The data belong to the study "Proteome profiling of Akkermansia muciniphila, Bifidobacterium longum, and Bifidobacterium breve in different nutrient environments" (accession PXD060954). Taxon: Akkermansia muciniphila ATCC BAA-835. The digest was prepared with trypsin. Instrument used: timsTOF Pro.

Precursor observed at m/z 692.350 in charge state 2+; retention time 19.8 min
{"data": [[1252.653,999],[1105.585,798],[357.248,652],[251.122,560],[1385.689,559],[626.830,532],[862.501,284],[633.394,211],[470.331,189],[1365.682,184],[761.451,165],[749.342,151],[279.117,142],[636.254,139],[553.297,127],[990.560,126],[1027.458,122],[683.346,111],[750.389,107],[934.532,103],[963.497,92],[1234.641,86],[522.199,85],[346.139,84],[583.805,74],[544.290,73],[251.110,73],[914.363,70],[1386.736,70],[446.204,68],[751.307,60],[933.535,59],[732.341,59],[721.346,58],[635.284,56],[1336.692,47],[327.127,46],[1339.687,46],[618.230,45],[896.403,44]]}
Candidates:
1. MFN[Deamidated]GATQYLPLK | firm
Calculated mass: 1382.6904 Da | Backbone bonds with an ion: 9 of 11 | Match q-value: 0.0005 | Source protein: Protein translocase subunit SecY (secY, B2UQN0) | Residues: 272-283 | Measured neutral mass: 1382.685 Da | Stretches of unproven order: P10-K12
Peak identities:
  357.248 y(3)
  470.331 y(4)
  633.394 y(5)
  761.451 y(6)
  862.501 y(7)
  933.535 y(8)
  990.560 y(9)
  1105.585 y(10)
  553.297 y(10)(2+)
  1252.653 y(11)
  626.830 y(11)(2+)
  279.117 b(2)
  522.199 b(5)
  751.307 b(7)
  914.363 b(8)
  1027.458 b(9)
  544.290 y(10)-H2O(2+)
  1234.641 y(11)-H2O
  251.122 a(2)
  683.346 parent-H2O(2+)